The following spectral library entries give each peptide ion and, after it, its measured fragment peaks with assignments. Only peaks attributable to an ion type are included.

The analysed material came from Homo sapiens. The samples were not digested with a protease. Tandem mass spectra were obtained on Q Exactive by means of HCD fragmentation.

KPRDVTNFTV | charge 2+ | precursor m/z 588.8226
201.123 11 y2-H2O+
219.134 65 y2+
249.123 13 int(FT)
397.711 17 b7-NH3++
406.225 31 b7++
470.753 12 b8-H2O++
471.246 15 b8-NH3++
479.758 100 b8++
521.277 37 b9-H2O++
521.771 20 b9-NH3++
530.282 76 b9++
579.817 34 p-H2O++
580.312 18 p-NH3++
697.399 10 b6+
794.416 10 b7-NH3+
811.441 62 b7+
930.516 37 a8+
958.510 69 b8+
1048.544 20 y9+
Certainty: 99%

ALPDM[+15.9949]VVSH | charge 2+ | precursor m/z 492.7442
110.071 20 immonium H
156.077 24 y1+
157.133 59 a2+
185.092 6 int(PD-CO)
185.129 14 b2+
213.087 10 int(PD)
225.098 4 y2-H2O+
243.109 16 y2+
342.178 8 y3+
360.122 12 int(PDM[+15.9949])
362.138 2 int(DM[+15.9949]V)
368.685 20 y7-CH4SO++
391.679 8 y7-H2O++
400.684 100 y7++
441.245 5 y4+
459.191 11 int(PDM[+15.9949]V)
524.283 4 y5-CH4SO+
558.259 7 int(PDM[+15.9949]VV)
588.281 10 y5+
639.308 7 y6-CH4SO+
645.290 6 int(PDM[+15.9949]VVS)
703.307 18 y6+
736.362 14 y7-CH4SO+
800.360 27 y7+
Certainty: 99%

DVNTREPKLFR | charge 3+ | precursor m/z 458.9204
175.119 8 y1+
187.108 89 a2+
215.102 10 b2+
322.186 5 y2+
330.713 31 y5++
420.579 11 y10+++
435.271 23 y3+
453.248 7 p-NH3+++
501.240 5 int(NTRE)
523.808 18 y8++
563.366 10 y4+
571.825 8 y9-H2O++
572.318 25 y9-NH3++
580.830 100 y9++
660.419 7 y5+
687.340 9 a6+
715.336 15 b6+
Certainty: 99%

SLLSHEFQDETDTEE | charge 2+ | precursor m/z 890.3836
173.128 35 a2+
199.071 17 int(TD-H2O)
201.123 31 b2+
203.103 19 int(ET-CO)
213.087 17 int(ET-H2O)
217.082 33 int(TD)
231.097 52 int(ET)
245.077 14 int(DE)
259.092 90 y2-H2O+
277.103 28 y2+
300.119 32 int(TDT-H2O)
318.129 13 int(TDT)
328.114 28 int(DET-H2O)
346.124 17 int(DET)
360.140 14 y3-H2O+
378.150 23 y3+
529.251 12 b9++
538.298 13 b5+
593.772 15 b10++
644.297 19 b11++
667.341 39 b6+
692.804 13 b12-H2O++
701.809 11 b12++
743.328 19 b13-H2O++
752.332 28 b13++
807.849 13 b14-H2O++
814.409 42 b7+
942.467 65 b8+
1057.493 56 b9+
1186.536 100 b10+
1269.573 32 b11-H2O+
1287.583 37 b11+
1402.611 74 b12+
1485.646 28 b13-H2O+
1503.656 28 b13+
Certainty: 99%